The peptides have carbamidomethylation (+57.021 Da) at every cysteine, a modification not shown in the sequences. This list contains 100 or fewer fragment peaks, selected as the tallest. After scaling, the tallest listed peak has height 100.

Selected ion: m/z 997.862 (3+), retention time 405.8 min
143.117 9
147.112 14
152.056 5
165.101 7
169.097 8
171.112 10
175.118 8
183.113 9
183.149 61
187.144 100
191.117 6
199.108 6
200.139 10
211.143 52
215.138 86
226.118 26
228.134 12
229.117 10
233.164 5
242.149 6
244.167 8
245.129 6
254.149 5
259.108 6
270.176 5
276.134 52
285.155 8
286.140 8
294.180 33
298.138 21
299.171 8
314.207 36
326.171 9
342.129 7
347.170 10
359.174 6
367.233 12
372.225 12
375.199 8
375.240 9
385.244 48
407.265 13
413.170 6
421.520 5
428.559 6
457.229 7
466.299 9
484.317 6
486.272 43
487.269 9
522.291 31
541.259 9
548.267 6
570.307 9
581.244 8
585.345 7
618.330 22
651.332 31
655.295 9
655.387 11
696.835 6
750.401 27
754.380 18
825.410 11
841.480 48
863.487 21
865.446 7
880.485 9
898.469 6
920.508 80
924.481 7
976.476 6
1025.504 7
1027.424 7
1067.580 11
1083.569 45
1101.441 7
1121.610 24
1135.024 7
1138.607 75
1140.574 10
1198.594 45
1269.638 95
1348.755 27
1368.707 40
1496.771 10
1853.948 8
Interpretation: TIVAVNKDPEAPIFQVADYGLVEDLFK (confidence 0.99)
Modifications: none
Intensity explained: 78%
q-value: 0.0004
Protein match: Electron transfer flavoprotein subunit alpha (TRIADDRAFT_63743, B3RRS3)
Precursor neutral mass: 2990.564 Da
Fragment ions: y1 (147.112), y2 (294.180), y3 (407.265), y4 (522.291), y5 (651.332), y5^2 (326.171), y6 (750.401), y7 (863.487), y8 (920.508), y9 (1083.569), y10 (1198.594), y11 (1269.638), y12 (1368.707), y13 (1496.771), y16 (1853.948), b2 (215.138), b3 (314.207), b4 (385.244), b5 (484.317), b8 (841.480), b10 (1067.580), b11 (1138.607), b12^2 (618.330), b13 (1348.755), b4-18 (367.233), b5-18 (466.299), a2 (187.144), int. VA-28 (143.117), int. AP (169.097), int. VA (171.112), int. PI-28 (183.149), int. QV-28 (200.139), int. PI (211.143), int. QV (228.134), int. VE (229.117), int. FQ (276.134), int. AVN (285.155), int. VAD (286.140), int. PEA (298.138), int. QVA (299.171), int. DPE (342.129), int. LVED (457.229), int. PIFQ (486.272)

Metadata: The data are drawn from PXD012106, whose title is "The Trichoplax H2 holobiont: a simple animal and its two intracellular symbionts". The specimen is from Trichoplax sp. H2. Sample conditions: material: whole animals. Proteins were subjected to digestion with trypsin. Mass spectrometer: Q Exactive. Fragmentation method: HCD.